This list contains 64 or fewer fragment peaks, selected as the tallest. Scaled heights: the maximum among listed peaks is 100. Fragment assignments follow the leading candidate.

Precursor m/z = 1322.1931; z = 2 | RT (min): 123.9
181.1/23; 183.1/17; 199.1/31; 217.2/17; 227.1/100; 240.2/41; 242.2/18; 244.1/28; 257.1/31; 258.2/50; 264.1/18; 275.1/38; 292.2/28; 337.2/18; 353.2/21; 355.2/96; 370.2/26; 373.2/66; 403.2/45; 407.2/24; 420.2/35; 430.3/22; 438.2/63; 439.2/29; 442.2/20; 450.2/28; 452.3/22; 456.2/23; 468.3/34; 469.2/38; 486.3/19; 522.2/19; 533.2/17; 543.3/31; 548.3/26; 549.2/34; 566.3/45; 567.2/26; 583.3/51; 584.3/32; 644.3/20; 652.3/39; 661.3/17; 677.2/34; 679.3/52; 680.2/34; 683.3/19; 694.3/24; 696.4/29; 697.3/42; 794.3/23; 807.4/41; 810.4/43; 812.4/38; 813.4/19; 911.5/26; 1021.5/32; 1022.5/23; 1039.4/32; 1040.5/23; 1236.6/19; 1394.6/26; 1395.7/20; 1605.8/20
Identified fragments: 275.1 y2 +QK, 438.2 y3 +Y, 566.3 y4 +Q, 694.3 y5 +Q, 807.4 y6 +L, 1236.6 y10, 1394.6 y12 +GT, 456.2 b5, 697.3 b7 +KL, 812.4 b8 +D, 1039.4 b10 +LN, 257.1 y2-H2O, 420.2 y3-H2O, 548.3 y4-H2O, 549.2 y4-NH3, 677.2 y5-NH3, 679.3 b7-H2O, 794.3 b8-H2O, 1021.5 b10-H2O, 813.4 b8 isotope, 1040.5 b10 isotope, 1395.7 y12 isotope
Candidate: AGTPEKLDLNPIGTGPFQLQQYQK, probability 99%
Formula: C119H187N31O37 | Monoisotopic mass: 2642.3704 Da | Precursor mass error: +0.5 ppm | Matched intensity: 35% | Backbone bonds with an ion: 11 of 23 | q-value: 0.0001 | Source protein: Dipeptide-binding protein (dppA, P23847) | Organism: Escherichia coli | Measured neutral mass: 2642.372 Da

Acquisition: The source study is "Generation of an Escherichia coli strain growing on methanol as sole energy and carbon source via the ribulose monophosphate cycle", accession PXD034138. Organism(s): Escherichia coli. Experimental condition: material: cells. The enzyme used for digestion was trypsin. Data were collected on Orbitrap Fusion Lumos. The fragment scans are low resolution (about ±0.5 m/z).